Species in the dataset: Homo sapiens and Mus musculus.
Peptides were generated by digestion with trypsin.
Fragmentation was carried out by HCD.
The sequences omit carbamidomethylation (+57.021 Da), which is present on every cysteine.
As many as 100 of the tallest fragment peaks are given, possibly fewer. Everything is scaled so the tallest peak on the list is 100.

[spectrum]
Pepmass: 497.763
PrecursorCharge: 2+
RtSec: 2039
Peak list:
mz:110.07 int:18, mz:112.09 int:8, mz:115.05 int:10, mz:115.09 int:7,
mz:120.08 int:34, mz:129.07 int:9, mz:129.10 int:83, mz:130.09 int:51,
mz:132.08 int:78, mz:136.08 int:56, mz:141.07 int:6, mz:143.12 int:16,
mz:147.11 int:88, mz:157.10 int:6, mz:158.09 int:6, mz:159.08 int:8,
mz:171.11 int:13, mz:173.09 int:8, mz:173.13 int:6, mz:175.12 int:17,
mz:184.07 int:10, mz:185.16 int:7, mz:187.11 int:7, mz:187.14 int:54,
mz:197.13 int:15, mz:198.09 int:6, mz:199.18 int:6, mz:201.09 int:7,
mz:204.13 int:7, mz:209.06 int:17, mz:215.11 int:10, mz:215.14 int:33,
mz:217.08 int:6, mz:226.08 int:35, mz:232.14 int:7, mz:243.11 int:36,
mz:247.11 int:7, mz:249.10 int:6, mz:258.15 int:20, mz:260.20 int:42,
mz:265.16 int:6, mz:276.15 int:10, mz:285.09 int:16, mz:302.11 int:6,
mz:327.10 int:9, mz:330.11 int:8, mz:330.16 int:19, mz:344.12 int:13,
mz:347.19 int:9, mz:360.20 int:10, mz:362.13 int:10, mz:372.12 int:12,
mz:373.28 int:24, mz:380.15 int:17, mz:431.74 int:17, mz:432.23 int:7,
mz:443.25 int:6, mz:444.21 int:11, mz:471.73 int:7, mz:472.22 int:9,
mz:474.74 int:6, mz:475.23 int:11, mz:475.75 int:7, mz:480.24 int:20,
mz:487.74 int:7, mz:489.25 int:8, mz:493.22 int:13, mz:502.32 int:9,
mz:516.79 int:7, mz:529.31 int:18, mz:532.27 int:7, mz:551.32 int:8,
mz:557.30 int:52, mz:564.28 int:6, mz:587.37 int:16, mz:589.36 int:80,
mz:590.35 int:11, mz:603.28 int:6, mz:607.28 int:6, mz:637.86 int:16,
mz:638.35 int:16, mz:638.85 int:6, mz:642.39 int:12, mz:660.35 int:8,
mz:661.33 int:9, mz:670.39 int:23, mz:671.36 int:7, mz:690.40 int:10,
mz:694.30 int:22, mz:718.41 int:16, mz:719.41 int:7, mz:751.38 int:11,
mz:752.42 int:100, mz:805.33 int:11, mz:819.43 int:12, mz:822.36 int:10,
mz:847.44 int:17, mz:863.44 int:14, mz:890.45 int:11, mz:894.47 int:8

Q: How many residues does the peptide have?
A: Its length is 8 residues.

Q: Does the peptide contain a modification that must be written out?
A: No.

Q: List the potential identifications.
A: NQYSELLK (confident, 99%)

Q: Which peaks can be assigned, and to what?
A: [(129.10, "y_1-H2O+"), (130.09, "y_1-NH3+"), (136.08, "immonium Y"), (147.11, "y_1+"), (215.11, "a_2+"), (226.08, "b_2-NH3+"), (243.11, "b_2+"), (260.20, "y_2+"), (330.16, "SEL internal"), (362.13, "YSE-H2O internal"), (373.28, "y_3+"), (380.15, "YSE internal"), (431.74, "y_7-H2O++"), (432.23, "y_7-NH3++"), (443.25, "SELL internal"), (489.25, "parent-NH3++"), (493.22, "YSEL internal"), (502.32, "y_4+"), (589.36, "y_5+"), (752.42, "y_6+"), (863.44, "y_7-NH3+")]

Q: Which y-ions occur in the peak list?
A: y1, y2, y3, y4, y5 and y6.